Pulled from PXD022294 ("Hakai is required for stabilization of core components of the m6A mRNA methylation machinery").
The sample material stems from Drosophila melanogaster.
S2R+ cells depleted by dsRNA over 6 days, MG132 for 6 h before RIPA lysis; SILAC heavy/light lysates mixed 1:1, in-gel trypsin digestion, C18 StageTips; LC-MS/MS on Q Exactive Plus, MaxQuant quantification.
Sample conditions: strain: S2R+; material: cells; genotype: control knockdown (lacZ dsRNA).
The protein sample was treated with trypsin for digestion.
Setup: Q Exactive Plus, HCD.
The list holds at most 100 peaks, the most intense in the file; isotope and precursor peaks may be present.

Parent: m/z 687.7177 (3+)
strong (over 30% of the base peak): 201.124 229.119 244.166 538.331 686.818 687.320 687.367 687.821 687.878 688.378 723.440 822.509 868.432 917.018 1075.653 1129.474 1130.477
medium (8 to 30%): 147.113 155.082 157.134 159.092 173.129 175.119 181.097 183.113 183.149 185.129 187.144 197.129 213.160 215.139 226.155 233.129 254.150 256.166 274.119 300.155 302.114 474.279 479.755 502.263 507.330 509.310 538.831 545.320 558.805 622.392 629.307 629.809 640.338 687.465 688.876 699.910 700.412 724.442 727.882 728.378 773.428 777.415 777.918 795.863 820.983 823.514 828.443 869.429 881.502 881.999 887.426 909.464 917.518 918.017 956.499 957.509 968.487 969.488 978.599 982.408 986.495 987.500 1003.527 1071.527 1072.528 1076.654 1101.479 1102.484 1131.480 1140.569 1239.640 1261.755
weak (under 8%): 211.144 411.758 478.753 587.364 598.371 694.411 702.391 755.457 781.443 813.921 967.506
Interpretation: DLASLYHSVPGVVTLSFKK
Confidence: near certain
PTMs: none; Calculated mass: 2060.1306 Da; Cleavages seen: 14 of 18; Protein: DREF transcription factor (Dref, O96083); Residues: 660-678; Measured neutral mass: 2060.131 Da
Fragment assignments: 147.113 y1, 201.124 a2, 229.119 b2, 254.150 int(VPG), 256.166 int(GVV), 300.155 b3, 411.758 y7(2+), 509.310 y4, 538.331 y10(2+), 538.831 y10(2+) M+1, 622.392 y5, 699.910 y13(2+), 700.412 y13(2+) M+1, 723.440 y6, 724.442 y6 M+1, 781.443 y14(2+), 822.509 y7, 823.514 y7 M+1, 881.502 y16(2+), 881.999 y16(2+) M+1, 887.426 b8, 917.018 y17(2+), 917.518 y17(2+) M+1, 918.017 y17(2+) M+2, 968.487 b9-H2O, 969.488 b9-H2O M+1, 978.599 y9, 986.495 b9, 987.500 b9 M+1, 1075.653 y10, 1076.654 y10 M+1, 1140.569 b11, 1239.640 b12, 1261.755 y12
Probably co-isolated: DWDFDRFFPK, charge 2, m/z 686.82; its peaks: 244.166 y2, 302.114 b2, 956.499 y7, 982.408 b7, 1071.527 y8, 1129.474 b8